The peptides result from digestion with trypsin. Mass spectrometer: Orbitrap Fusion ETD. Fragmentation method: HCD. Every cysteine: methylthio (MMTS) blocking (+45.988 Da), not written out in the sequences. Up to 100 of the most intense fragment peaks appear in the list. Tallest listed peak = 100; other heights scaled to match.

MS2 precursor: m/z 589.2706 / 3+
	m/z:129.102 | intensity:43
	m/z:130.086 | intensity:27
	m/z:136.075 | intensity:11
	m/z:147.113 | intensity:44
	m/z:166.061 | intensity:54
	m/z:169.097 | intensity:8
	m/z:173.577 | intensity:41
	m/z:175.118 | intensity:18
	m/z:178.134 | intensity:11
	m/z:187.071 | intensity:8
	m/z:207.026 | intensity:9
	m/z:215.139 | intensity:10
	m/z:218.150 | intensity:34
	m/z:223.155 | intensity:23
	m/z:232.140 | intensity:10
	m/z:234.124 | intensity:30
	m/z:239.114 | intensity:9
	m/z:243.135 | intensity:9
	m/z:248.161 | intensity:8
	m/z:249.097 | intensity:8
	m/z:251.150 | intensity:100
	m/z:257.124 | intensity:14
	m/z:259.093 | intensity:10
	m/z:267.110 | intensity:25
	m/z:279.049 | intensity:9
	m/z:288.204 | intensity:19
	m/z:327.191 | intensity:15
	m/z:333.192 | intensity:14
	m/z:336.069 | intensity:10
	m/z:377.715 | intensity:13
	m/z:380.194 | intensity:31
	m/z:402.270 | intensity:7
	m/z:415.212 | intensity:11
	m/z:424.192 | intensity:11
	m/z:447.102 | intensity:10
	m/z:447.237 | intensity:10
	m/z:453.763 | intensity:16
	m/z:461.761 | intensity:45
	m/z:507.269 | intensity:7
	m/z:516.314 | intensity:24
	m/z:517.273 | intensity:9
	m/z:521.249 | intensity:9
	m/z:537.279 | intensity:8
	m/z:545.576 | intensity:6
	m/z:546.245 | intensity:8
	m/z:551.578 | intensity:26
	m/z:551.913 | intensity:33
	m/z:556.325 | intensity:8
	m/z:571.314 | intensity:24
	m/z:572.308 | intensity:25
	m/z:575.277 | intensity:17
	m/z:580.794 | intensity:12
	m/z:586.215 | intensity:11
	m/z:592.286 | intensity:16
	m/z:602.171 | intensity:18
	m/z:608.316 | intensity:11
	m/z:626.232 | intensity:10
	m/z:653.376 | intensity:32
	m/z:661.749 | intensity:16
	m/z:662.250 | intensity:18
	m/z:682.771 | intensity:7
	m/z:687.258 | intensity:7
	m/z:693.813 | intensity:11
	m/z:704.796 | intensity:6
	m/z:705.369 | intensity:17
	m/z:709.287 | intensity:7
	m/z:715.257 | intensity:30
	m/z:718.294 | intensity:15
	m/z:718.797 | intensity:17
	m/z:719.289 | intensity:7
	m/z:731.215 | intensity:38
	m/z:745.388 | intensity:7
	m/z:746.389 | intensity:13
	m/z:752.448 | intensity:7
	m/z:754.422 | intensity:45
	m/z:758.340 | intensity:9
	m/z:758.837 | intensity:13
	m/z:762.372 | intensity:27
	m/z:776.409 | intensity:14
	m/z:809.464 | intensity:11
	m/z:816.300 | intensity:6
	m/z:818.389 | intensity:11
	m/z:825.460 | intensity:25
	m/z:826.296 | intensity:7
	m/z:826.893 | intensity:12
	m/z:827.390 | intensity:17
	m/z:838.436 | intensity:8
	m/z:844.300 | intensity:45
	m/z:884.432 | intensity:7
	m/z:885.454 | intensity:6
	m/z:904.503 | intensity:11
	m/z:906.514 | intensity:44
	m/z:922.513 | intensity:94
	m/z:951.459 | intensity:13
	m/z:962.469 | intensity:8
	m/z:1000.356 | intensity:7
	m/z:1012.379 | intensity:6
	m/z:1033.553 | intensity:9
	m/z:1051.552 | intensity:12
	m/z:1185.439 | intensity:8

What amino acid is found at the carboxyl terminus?
The residue is lysine (K).

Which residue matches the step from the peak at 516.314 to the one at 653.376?
Difference 137.062, in line with histidine (H) (residue mass 137.059).

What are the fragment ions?
147.113 -> y_1+, 218.150 -> y_2+, 402.270 -> y_4+, 516.314 -> y_5+, 653.376 -> y_6+, 327.191 -> y_6++, 754.422 -> y_7+, 377.715 -> y_7++, 825.460 -> y_8+, 922.513 -> y_9+, 461.761 -> y_9++, 1051.552 -> y_10+, 693.813 -> y_13++, 758.340 -> y_14++, 551.578 -> y_15+++, 251.150 -> b_2+, 380.194 -> b_3+, 586.215 -> b_5+, 715.257 -> b_6+, 844.300 -> b_7+, 1012.379 -> b_9+, 682.771 -> b_12++, 718.294 -> b_13++, 129.102 -> y_1-H2O+, 130.086 -> y_1-NH3+, 904.503 -> y_9-H2O+, 1033.553 -> y_10-H2O+, 517.273 -> y_10-H2O++, 826.296 -> b_7-H2O+, 709.287 -> b_13-H2O++, 223.155 -> a_2+, 687.258 -> a_6+, 816.300 -> a_7+, 169.097 -> internal-PA, 187.071 -> internal-EG, 207.026 -> internal-GC, 239.114 -> internal-TH, 249.097 -> internal-HE-H2O, 259.093 -> internal-EE, 267.110 -> internal-HE, 279.049 -> internal-CE, 336.069 -> internal-EGC, 424.192 -> internal-ATHN, 521.249 -> internal-PATHN, 592.286 -> internal-PATHNA, 551.913 -> y_15+++ 13C, 718.797 -> b_13++ 13C, 758.837 -> y_14++ 13C

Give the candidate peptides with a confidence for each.
1. IHEGCEEPATHNALAK (0.99)
Further peaks fit a co-eluting peptide: SGQPGPVGPAGVR [z=2] - 175.118 -> y_1+, 556.325 -> y_6+, 752.448 -> y_8+, 809.464 -> y_9+, 906.514 -> y_10+